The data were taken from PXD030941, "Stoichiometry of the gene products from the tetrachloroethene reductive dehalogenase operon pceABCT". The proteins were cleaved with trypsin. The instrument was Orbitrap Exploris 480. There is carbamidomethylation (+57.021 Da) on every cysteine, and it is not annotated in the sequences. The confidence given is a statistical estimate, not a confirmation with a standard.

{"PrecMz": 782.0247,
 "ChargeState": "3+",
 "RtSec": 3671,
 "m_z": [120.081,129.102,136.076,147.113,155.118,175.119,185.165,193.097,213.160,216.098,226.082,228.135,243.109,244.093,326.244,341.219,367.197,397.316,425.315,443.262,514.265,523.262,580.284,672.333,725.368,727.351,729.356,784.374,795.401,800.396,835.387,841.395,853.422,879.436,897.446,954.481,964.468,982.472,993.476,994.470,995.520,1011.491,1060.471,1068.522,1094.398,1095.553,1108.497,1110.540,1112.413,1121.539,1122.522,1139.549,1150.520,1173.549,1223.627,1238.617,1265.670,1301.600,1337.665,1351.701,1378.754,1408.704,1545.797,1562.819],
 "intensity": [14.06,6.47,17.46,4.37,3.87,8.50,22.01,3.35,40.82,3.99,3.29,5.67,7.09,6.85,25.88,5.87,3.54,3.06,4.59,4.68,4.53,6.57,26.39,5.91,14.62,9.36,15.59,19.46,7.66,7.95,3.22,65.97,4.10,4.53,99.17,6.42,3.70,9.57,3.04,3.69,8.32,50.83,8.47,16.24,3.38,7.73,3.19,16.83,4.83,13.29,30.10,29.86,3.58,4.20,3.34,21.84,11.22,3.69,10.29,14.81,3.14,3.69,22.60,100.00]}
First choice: NEMSDMEELGLIEQPHTSAGR
Confidence: 90%
Not ruled out: none found
Calculated monoisotopic mass: 2343.0471 Da
Mass error: +2.2 ppm
Explained peaks: 175.12 [y1] | 216.10 [a2] | 226.08 [b2-H2O] | 244.09 [b2] | 725.37 [y7] | 853.42 [y8] | 964.47 [y9-H2O] | 982.47 [y9] | 1095.55 [y10] | 1265.67 [y12] | 1378.75 [y13]
Probably mixed in: LVLVQNPAGGTFGYK [z=2] - 147.11 [y1] | 213.16 [b2] | 326.24 [b3] | 367.20 [y3] | 425.32 [b4] | 514.27 [y4] | 672.33 [y6] | 729.36 [y7] | 800.40 [y8] | 897.45 [y9] | 1011.49 [y10] | 1139.55 [y11] | 1238.62 [y12] | 1351.70 [y13]